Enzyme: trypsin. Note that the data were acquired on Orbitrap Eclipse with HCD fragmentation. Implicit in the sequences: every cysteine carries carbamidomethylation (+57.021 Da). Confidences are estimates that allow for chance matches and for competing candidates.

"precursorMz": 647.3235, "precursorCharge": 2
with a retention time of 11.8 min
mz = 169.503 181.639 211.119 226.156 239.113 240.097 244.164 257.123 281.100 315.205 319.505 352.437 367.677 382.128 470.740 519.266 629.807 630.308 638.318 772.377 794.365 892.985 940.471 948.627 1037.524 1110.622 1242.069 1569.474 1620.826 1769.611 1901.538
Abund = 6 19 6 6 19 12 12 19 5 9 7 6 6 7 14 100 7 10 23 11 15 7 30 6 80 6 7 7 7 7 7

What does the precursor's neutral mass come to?
The m/z less the proton mass (1.00728), all multiplied by 2, is 1292.632 Da.

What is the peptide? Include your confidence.
QQPPAAAEGEAPK (99%)

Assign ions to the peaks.
y2-H2O+	226.156
b2-H2O+	239.113
b2-NH3+	240.097
y2+	244.164
b2+	257.123
y3+	315.205
y10++	470.740
y11++	519.266
y6+	630.308
precursor-H2O++	638.318
y8+	772.377
y10+	940.471
y11+	1037.524